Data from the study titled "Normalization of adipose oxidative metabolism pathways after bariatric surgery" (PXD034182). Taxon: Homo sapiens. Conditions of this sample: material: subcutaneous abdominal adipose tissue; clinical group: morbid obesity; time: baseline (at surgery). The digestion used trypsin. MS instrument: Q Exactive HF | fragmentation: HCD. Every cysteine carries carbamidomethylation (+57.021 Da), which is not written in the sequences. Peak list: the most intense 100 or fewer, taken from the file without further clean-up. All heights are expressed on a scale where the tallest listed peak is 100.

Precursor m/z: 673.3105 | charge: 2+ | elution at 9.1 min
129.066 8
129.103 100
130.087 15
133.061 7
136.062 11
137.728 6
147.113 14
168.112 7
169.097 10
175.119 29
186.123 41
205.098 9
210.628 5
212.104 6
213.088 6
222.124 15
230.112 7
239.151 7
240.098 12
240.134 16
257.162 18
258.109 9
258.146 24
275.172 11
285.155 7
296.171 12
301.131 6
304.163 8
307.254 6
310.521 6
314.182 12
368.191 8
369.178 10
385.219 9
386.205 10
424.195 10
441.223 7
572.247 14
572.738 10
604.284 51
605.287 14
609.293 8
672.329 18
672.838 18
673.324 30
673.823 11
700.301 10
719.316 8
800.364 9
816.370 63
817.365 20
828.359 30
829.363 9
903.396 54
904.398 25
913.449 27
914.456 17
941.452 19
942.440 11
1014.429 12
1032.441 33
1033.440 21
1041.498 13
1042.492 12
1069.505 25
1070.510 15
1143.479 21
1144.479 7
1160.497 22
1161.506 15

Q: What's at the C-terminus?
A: R, arginine.

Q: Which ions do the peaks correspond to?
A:
mz,ion
816.370,y6
903.396,y7
604.284,y4
186.123,b2
1032.441,y8
175.119,y1
904.398,y7 13C
1160.497,y9
1033.440,y8 13C
1143.479,y9-NH3
257.162,int KQ
1161.506,y9 13C
572.247,y9-NH3++
605.287,y4 13C
240.098,int QE-H2O
296.171,b3-H2O
1014.429,y8-H2O
314.182,b3
169.097,b2-NH3
386.205,int KQE
424.195,y3-NH3
258.109,int QE
719.316,y5
304.163,y2
368.191,int KQE-H2O
609.293,b6-H2O
441.223,y3
230.112,int QE-CO
1144.479,y9-NH3 13C
168.112,b2-H2O
301.131,int YH
213.088,int PD

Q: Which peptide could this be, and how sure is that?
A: GKQESPDYHER
Probability correct: 99%

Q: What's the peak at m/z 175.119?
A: You are looking at y1 at m/z 175.119, which corresponds to the last residue (R), charge 1+.